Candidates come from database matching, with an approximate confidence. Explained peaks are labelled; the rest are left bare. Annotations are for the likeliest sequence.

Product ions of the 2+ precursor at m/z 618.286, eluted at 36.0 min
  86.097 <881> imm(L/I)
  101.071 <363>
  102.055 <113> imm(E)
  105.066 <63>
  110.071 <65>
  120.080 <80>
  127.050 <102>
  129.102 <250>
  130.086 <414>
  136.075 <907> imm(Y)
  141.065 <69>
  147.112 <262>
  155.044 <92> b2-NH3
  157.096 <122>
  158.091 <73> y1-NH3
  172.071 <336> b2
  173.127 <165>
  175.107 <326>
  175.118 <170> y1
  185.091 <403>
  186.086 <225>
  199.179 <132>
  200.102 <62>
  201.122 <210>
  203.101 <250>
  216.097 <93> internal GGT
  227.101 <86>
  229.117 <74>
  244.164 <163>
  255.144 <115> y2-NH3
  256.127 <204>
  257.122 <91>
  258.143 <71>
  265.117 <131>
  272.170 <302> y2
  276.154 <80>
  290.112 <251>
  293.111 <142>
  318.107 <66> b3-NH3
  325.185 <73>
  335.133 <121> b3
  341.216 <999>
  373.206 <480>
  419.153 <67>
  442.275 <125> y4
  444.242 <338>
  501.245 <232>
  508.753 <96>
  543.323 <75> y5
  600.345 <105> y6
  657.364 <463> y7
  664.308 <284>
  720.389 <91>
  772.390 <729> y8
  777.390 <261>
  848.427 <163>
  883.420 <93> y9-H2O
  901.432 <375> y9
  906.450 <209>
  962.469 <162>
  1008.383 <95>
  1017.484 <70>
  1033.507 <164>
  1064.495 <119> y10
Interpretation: GNYEDGGTGLPR - almost certain
Modified residues: none
Calculated mass: 1234.5578 Da
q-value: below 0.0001
Protein: GRB10 interacting GYF protein 2 (GIGYF2, A0A671Z0I3)
Location: 248-259
Protein's organism: Sparus aurata
Observed mass: 1234.557 Da
Order taken from the database: G1-N2, G9-L10
Probable second peptide in the scan: TTANAIYC[+57.0215]PPK (2+, m/z 618.31): y1 147.112, b2 203.101, y2 244.164, y3 341.216, y4 501.245, y5 664.308, y6 777.390, y7 848.427, y8 962.469, y9 1033.507

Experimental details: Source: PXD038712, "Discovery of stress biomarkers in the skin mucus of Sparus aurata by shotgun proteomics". Sample source (organism): Sparus aurata. The sample: material: skin mucus; treatment: hypoxia. Protein cleavage by trypsin. Run on Q Exactive.